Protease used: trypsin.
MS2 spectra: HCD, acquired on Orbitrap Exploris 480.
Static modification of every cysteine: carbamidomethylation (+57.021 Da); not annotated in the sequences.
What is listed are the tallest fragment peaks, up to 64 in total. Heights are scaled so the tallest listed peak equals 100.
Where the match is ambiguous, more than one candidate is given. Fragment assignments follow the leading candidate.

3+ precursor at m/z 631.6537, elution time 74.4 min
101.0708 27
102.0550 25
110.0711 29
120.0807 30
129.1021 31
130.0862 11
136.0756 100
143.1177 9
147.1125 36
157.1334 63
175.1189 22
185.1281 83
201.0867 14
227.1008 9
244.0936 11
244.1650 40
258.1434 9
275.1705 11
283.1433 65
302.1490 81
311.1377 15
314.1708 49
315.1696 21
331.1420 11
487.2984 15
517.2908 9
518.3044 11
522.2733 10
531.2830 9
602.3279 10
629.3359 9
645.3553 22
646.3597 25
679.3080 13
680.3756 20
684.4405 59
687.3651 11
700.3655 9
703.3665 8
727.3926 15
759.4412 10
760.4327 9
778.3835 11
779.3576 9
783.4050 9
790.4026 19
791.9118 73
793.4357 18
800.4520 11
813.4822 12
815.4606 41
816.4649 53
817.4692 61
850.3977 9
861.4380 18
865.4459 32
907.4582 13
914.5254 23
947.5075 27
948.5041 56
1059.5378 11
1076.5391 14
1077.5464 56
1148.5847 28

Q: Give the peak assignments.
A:
- 101.0708: imm(Q)
- 102.0550: imm(E)
- 120.0807: imm(F)
- 136.0756: imm(Y)
- 175.1189: y1
- 283.1433: a2
- 311.1377: b2
- 487.2984: y4
- 602.3279: y5
- 703.3665: y6
- 727.3926: y13^2
- 783.4050: y14-NH3^2
- 790.4026: y7
- 791.9118: y14^2
- 861.4380: y8
- 865.4459: y15^2

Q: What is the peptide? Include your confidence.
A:
* YFEERPPIASTDALQR 99%

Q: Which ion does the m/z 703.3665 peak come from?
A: The ion y6 gives the peak at m/z 703.3665; it corresponds to the last 6 residues (TDALQR), charge 1+.

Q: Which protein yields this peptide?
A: Transmembrane ABC transporter (pRL90044, Q1M8L2, Rhizobium johnstonii), residues 606 to 621 (shared; other genes: 1).

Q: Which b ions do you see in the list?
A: b2.

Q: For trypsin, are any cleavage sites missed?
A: None were missed.